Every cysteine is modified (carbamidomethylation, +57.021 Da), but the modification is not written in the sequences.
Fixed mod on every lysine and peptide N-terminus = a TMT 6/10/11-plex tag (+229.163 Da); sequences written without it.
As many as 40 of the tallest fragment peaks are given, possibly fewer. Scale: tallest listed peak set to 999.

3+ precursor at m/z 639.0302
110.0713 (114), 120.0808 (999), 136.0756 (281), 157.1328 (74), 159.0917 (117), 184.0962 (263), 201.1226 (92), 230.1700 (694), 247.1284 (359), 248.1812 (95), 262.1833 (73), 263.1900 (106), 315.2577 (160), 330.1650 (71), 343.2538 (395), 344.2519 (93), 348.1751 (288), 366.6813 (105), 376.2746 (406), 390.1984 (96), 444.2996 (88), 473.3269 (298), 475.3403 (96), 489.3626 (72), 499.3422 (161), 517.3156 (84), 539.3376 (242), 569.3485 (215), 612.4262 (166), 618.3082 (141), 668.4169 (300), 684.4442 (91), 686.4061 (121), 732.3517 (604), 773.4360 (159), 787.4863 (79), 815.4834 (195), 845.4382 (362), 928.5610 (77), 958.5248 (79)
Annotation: 120.0808 [F immonium], 230.1700 [intact tag], 732.3517 [b4], 376.2746 [y1], 845.4382 [b5], 136.0756 [Y immonium], 539.3376 [y2], 773.4360 [y4], 618.3082 [b3], 686.4061 [y3], 390.1984 [b1], 201.1226 [LS internal], 958.5248 [b6]
What it could be:
- CLDNILALSFYK - secure, 99%
PTMs: only the fixed ones
Formula: C83[13C]8H145N17[15N]2O23S
Bonds covered: 9 of 11
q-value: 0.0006
Protein match: Plasminogen (PLG, P06868)
Residues: 625-636
Neutral mass: 1914.069 Da
Stretches of unproven order: L2-D3, A7-L8

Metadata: Source species: Bos taurus. Recorded for this sample: strain: Holstein; material: blood plasma. The peptides result from digestion with trypsin. The instrument was Q Exactive Plus.